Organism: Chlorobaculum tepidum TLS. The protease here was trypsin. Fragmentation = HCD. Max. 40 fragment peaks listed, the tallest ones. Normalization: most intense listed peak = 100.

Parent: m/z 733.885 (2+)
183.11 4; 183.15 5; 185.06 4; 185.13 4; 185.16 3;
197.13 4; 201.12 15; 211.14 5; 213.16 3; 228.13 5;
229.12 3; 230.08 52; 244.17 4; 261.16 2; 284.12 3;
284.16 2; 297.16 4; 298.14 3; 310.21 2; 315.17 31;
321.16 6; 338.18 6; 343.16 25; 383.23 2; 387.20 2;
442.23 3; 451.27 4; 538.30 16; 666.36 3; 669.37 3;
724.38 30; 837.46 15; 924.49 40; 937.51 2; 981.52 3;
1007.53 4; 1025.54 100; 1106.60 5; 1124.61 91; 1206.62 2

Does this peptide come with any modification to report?
No reportable modification.

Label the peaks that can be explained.
| m/z | ion |
|---|---|
| 1025.54 | y8 |
| 1124.61 | y9 |
| 230.08 | b3 |
| 924.49 | y7 |
| 315.17 | a4 |
| 724.38 | y5 |
| 343.16 | b4 |
| 538.30 | y4 |
| 201.12 | VT internal |
| 837.46 | y6 |
| 321.16 | y2-NH3 |
| 338.18 | y2 |
| 1106.60 | y9-H2O |
| 228.13 | GGI internal |
| 451.27 | y3 |
| 1007.53 | y8-H2O |
| 183.11 | VT-H2O internal |
| 185.16 | IV-CO internal |
| 213.16 | IV internal |
| 442.23 | b5 |
| 387.20 | SLW internal |

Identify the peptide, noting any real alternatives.
DGGIVTSLWSLYR
Match probability: 0.99

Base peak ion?
m/z 1025.54 is identified as y8, representing the last 8 residues (TSLWSLYR), charge 1+.